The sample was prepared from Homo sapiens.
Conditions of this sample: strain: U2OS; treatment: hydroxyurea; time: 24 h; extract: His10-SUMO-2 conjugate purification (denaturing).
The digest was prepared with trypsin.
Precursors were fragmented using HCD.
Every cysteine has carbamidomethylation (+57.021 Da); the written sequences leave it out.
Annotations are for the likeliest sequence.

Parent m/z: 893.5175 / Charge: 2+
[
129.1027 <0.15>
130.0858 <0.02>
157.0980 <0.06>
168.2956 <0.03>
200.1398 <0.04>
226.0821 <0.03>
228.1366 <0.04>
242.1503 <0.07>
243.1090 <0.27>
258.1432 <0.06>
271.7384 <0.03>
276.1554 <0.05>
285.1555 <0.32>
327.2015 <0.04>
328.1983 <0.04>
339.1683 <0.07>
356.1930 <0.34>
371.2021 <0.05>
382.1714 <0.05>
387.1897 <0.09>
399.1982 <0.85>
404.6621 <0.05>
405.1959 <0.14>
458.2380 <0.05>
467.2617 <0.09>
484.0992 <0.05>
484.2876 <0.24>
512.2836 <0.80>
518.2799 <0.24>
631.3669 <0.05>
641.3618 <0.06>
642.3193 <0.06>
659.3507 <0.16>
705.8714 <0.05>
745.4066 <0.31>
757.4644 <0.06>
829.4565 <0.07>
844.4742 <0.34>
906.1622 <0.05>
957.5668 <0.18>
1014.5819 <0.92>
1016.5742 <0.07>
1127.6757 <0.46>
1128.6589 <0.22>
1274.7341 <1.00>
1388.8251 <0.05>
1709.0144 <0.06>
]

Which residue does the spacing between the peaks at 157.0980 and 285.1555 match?
Gap: 128.0575 | Match: glutamine (Q) | Residue mass: 128.0586

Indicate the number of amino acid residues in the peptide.
Residues: 15.

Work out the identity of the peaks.
276.1554 (y2 +EK) | 405.1959 (y3 +E) | 518.2799 (y4 +I) | 631.3669 (y5 +I) | 745.4066 (y6 +N) | 844.4742 (y7 +V) | 957.5668 (y8 +L) | 1014.5819 (y9 +G) | 1127.6757 (y10 +L) | 1274.7341 (y11 +F) | 157.0980 (b1 +[Carbamyl]-L) | 285.1555 (b2 +Q) | 399.1982 (b3 +N) | 512.2836 (b4 +I) | 659.3507 (b5 +F) | 829.4565 (b7 +LG) | 130.0858 (y1-NH3) | 258.1432 (y2-H2O) | 387.1897 (y3-H2O) | 382.1714 (b3-NH3) | 642.3193 (b5-NH3) | 129.1027 (a1) | 371.2021 (a3) | 484.2876 (a4) | 243.1090 (QN internal) | 327.2015 (LVN internal) | 356.1930 (QNI internal)

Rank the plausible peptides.
[Carbamyl]-LQNIFLGLVNIIEEK
Certainty: 90%
Close rivals: n/a

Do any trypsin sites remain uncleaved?
There are none.

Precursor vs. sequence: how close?
The theoretical value, m/z 893.5091, yields a relative error of +9.4 ppm.